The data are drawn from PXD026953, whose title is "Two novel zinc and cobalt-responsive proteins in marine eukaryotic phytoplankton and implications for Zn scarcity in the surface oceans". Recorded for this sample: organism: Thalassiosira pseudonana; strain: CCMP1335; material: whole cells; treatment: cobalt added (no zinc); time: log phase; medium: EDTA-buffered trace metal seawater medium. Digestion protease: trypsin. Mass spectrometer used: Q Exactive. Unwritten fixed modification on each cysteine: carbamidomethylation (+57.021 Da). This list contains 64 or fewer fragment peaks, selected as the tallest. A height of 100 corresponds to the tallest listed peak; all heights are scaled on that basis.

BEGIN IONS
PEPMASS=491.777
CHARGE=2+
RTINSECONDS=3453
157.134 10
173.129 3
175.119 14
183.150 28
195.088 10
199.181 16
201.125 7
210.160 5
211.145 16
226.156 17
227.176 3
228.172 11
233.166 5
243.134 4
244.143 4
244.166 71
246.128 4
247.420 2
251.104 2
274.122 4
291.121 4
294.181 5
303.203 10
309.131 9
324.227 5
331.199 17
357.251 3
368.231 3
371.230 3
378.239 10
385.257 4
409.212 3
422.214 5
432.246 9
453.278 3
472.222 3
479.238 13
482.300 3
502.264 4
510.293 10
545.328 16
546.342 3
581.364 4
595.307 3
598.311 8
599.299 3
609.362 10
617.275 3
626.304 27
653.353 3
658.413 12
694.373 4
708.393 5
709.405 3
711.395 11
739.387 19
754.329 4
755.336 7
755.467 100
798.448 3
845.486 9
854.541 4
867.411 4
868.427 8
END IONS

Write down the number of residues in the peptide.
9 residues in total.

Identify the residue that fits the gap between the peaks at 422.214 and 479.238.
That is a gap of 57.024, so it matches glycine (G) (residue mass 57.021).

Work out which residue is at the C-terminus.
Lysine (K).

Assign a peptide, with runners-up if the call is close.
HGNLGFLPK
Match probability: 0.99
Alternative assignments: nothing close

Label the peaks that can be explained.
  244.166 y2
  357.251 y3
  845.486 y8
  195.088 b2
  309.131 b3
  422.214 b4
  479.238 b5
  626.304 b6
  739.387 b7
  226.156 y2-H2O
  291.121 b3-H2O
  598.311 a6
  711.395 a7

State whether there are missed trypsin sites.
No missed cleavages.

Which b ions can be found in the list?
b2, b3, b4, b5, b6 and b7.

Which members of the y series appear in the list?
y2, y3 and y8.